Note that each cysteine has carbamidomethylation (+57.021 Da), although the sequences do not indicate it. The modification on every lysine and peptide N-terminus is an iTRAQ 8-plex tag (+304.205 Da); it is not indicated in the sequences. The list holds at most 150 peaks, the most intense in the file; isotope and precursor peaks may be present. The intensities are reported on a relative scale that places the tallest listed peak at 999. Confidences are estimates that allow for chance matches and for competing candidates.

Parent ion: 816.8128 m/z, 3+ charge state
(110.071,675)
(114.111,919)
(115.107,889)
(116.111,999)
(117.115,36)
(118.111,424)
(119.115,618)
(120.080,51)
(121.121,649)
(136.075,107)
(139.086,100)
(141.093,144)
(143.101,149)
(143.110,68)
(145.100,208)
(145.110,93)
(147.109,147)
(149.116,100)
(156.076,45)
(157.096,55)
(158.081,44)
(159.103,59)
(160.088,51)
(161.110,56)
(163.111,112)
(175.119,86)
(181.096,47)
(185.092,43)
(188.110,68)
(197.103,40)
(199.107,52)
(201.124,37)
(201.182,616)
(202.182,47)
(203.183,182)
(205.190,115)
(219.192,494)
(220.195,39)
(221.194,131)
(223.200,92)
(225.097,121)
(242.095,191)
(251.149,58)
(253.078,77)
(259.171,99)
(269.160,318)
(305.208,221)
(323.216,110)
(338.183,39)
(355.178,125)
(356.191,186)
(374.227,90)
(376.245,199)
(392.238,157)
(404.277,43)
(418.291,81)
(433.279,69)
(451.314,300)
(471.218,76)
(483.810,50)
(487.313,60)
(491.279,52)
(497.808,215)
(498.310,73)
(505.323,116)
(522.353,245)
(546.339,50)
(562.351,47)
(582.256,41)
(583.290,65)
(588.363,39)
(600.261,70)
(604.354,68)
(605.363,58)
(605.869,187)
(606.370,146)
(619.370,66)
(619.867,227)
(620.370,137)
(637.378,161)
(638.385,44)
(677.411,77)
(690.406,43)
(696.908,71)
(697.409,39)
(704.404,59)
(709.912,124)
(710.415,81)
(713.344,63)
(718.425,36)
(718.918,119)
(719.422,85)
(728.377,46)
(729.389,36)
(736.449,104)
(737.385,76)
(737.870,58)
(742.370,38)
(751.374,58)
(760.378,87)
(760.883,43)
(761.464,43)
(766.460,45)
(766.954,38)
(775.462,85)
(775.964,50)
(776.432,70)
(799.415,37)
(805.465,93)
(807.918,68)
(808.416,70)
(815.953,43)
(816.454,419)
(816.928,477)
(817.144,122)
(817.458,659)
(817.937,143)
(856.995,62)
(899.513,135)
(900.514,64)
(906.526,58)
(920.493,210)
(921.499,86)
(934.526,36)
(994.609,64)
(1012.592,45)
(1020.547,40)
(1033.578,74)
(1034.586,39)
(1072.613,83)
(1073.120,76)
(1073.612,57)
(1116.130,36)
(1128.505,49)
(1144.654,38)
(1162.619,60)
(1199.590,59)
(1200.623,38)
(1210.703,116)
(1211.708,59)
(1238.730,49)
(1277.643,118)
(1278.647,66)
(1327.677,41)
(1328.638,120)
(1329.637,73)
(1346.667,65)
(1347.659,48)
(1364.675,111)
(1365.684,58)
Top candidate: AGKEPFPTIYVDAK, 0.99
Calculated mass: 2447.4192 Da
Matched intensity: 39%
Neutral mass: 2447.417 Da
Residues whose order the peaks leave open: G2-E4, P7-T8
Fragment matches: 114.11 reporter ion, 115.11 reporter ion, 116.11 reporter ion, 117.12 reporter ion, 118.11 reporter ion, 119.12 reporter ion, 121.12 reporter ion, 136.08 imm Y, 376.25 b1, 451.31 y1, 497.81 b4(2+), 498.31 b4(2+) iso1, 505.32 y2-17, 522.35 y2, 546.34 b5(2+), 619.37 y3-18, 619.87 b6(2+), 620.37 b6(2+) iso1, 637.38 y3, 638.39 y3 iso1, 709.91 b8-18(2+), 710.42 b8-18(2+) iso1, 718.92 b8(2+), 719.42 b8(2+) iso1, 736.45 y4, 766.46 b9-18(2+), 775.46 b9(2+), 775.96 b9(2+) iso1, 857.00 b10(2+), 899.51 y5, 900.51 y5 iso1, 906.53 b11(2+), 994.61 b4, 1012.59 y6, 1210.70 y8, 1211.71 y8 iso1, 1238.73 b6

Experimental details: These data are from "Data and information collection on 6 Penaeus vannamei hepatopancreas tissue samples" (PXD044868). Species: Penaeus vannamei. Conditions of this sample: material: hepatopancreas; treatment: white spot syndrome virus infection; time: 12 h post infection. Digestion protease: trypsin. Recorded on Q Exactive HF.